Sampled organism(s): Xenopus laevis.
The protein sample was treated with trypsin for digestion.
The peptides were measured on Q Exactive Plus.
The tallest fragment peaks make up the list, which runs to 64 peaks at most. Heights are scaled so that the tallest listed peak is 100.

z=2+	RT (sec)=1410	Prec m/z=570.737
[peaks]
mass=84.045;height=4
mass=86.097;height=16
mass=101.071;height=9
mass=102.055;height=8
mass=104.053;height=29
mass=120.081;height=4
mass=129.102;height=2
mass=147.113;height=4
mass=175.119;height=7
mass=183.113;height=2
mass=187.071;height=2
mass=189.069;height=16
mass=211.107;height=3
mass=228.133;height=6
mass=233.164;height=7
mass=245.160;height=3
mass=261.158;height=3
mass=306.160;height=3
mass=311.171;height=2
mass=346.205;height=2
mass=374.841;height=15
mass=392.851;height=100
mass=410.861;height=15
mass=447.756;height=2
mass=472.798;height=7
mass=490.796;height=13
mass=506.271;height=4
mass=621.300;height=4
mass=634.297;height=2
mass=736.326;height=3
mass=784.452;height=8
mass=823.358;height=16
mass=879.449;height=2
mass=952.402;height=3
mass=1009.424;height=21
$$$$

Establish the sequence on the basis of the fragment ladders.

The neutral mass calculated from the precursor m/z 570.737 and charge 2+ is 1139.459 Da.

From a start of water plus a proton (19.018), the y ions read from the C-terminal end:
y1 175.119: +156.101 = R
y2 306.160: +131.041 = M
y4 506.271: +200.111 = perhaps L/I + S, or T + V (order unknown)
y5 621.300: +115.029 = D
y6 736.326: +115.026 = D
y7 823.358: +87.032 = S
y8 952.402: +129.044 = E
y9 1009.424: +57.022 = G
From the last y ion to the intact peptide (MH+): 131.04 = M

So far the sequence reads MGESDD{200.111}MR, with masses in place of the unread parts.

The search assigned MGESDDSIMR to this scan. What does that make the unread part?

- SI: calculated 200.116, observed 200.111
Total: 1139.459 Da calculated, 1139.459 Da from the precursor.

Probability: 0.99
Fragment matches: y1 (175.119); y2 (306.160); y4 (506.271); y5 (621.300); y6 (736.326); y7 (823.358); y8 (952.402); y9 (1009.424); b2 (189.069); immonium E-H2O (84.045); immonium L/I (86.097); immonium E (102.055); immonium M (104.053)